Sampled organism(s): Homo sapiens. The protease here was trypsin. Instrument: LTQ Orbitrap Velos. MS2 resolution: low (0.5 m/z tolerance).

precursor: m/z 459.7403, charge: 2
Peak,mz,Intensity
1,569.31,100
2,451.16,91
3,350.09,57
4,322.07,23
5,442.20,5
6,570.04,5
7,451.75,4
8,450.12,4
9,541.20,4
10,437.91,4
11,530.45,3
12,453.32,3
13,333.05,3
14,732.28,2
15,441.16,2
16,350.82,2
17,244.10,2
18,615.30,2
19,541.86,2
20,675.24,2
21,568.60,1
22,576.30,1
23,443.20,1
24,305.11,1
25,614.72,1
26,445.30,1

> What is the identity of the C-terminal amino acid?
K (lysine).

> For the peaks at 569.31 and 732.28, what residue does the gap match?
The two peaks differ by 162.97; this matches tyrosine (Y), residue mass 163.06.

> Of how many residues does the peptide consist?
Residues: 7.

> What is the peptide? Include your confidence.
* WYPEVPK: 0.95

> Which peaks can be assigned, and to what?
244.10 is y2+ | 322.07 is a2+ | 333.05 is b2-NH3+ | 350.09 is b2+ | 451.16 is parent-H2O++ | 569.31 is y5+ | 675.24 is b5+ | 732.28 is y6+

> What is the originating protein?
C4b-binding protein alpha chain (C4BPA, P04003), residues 531 to 537.

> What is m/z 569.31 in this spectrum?
m/z 569.31 is y5+: the last 5 residues (PEVPK), charge 1+.